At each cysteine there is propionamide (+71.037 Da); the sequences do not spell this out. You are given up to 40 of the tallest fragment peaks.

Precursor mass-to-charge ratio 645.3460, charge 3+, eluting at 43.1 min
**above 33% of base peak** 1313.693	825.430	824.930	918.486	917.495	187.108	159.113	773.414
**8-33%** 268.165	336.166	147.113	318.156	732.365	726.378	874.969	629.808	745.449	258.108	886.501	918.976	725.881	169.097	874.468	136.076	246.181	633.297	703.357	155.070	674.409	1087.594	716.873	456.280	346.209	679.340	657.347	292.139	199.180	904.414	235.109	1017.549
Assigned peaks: y1 at 147.113, a2 at 159.113, b2-H2O at 169.097, b2 at 187.108, y2 at 246.181, b3-H2O at 268.165, int PTH-H2O at 318.156, int PTH at 336.166, int PTHPEA at 633.297, y13 2+ at 657.347, y6 at 674.409, y14-H2O 2+ at 716.873, y14 2+ at 725.881, y14 2+ 13C at 726.378, y7 at 745.449, y16 2+ at 824.930, y16 2+ 13C at 825.430, y17 2+ at 874.468, y17 2+ 13C at 874.969, y9 at 917.495, y11 at 1087.594, y13 at 1313.693
Possible peptides:
* VSVPTHPEAVGDAS(+27.99)LTVVK 0.55
* VSVPTHPEAVGDASLT(+27.99)VVK 0.35
Positional isomers that this scan does not fully resolve.

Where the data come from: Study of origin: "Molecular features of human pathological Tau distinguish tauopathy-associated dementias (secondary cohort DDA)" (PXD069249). Biological source: Homo sapiens. Recorded for this sample: material: brain tissue, Brodmann area 39; extract: sarkosyl-insoluble fraction; clinical group: progressive supranuclear palsy. The peptides result from digestion with trypsin. Mass spectrometer Q Exactive HF, fragmentation HCD.